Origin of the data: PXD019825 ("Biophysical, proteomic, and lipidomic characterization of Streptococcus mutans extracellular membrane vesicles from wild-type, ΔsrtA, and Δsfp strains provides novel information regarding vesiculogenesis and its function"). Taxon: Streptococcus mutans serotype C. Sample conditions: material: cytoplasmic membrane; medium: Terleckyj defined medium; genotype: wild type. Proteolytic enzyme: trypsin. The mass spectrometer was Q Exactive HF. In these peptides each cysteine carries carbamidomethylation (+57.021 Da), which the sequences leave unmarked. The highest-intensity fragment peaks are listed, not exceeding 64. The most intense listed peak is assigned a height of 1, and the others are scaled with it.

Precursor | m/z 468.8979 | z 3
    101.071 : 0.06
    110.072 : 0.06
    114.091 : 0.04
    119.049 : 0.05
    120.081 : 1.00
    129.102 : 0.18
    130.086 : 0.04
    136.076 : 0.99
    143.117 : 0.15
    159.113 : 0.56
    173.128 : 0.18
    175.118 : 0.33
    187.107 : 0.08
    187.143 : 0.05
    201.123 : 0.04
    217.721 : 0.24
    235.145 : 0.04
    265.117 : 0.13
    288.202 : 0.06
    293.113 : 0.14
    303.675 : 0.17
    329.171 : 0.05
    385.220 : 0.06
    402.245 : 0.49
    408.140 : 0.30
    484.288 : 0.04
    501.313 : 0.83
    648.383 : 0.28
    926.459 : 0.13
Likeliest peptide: SVYEDYFVNIR
Confidence: firm, 99%
Molecular formula: C65H93N15O20; Precursor error: -0.2 ppm; Intensity explained: 78%; Precursor neutral mass: 1403.672 Da
Fragment assignments: 120.08 (Imm-F) | 136.08 (Imm-Y) | 159.11 (a2) | 175.12 (y1) | 187.11 (b2) | 265.12 (internal YE-28) | 288.20 (y2) | 293.11 (internal YE) | 385.22 (y3-17) | 402.25 (y3) | 408.14 (internal YED) | 484.29 (y4-17) | 501.31 (y4) | 648.38 (y5)